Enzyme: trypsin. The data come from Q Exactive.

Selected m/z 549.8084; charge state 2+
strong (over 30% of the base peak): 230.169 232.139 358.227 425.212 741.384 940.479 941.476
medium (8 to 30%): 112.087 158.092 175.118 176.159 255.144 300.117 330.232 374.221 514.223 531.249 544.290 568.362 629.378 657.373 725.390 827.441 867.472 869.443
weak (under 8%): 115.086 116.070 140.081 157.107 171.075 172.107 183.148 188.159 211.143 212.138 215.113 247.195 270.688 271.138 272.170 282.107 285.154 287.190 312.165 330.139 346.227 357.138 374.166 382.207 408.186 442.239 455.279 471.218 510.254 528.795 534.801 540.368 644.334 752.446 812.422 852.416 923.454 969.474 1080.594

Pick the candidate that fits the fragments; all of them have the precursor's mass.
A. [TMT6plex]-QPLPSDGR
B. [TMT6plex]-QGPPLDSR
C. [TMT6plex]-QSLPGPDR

The answer is A. Matches (b and y ions) = 10 for A, 3 for B and 4 for C.

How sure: 0.99
Fragment assignments:
Imm-R-NH3: 112.087
y1-H2O: 157.107
y1-NH3: 158.092
y1: 175.118
int(PL-CO): 183.148
int(PL): 211.143
y2-NH3: 215.113
intact tag: 230.169
y2: 232.139
int(PSD-H2O): 282.107
int(PSD): 300.117
y3-NH3: 330.139
a1: 330.232
int(PSDG): 357.138
b1: 358.227
b2: 455.279
int(PLPSD): 510.254
y5-NH3: 514.223
y5: 531.249
a3: 540.368
b3: 568.362
y6: 644.334
y7: 741.384
b5: 752.446
b6: 867.472